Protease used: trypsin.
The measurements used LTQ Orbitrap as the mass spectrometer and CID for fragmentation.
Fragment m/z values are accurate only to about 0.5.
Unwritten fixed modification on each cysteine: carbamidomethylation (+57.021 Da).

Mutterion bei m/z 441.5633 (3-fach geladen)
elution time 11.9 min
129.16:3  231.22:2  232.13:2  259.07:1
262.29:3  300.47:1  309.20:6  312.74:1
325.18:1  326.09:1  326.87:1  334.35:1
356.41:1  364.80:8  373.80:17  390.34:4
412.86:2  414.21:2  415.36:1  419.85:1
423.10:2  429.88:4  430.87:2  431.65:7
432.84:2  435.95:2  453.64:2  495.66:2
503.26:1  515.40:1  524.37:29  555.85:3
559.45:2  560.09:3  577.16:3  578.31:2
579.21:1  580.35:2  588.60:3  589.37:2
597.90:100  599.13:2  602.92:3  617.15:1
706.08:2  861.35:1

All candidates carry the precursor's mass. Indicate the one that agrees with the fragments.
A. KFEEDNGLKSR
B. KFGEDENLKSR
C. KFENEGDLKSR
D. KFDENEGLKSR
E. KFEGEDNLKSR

KFGEDENLKSR, option B. b and y ions with a match: 7 for A, 14 for B, 6 for C, 6 for D and 11 for E.

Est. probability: 0.99
Assigned peaks: 262.29 y2; 309.20 y5 2+; 364.80 y6-H2O 2+; 373.80 y6 2+; 390.34 y3; 524.37 y9 2+; 577.16 b5; 597.90 y10 2+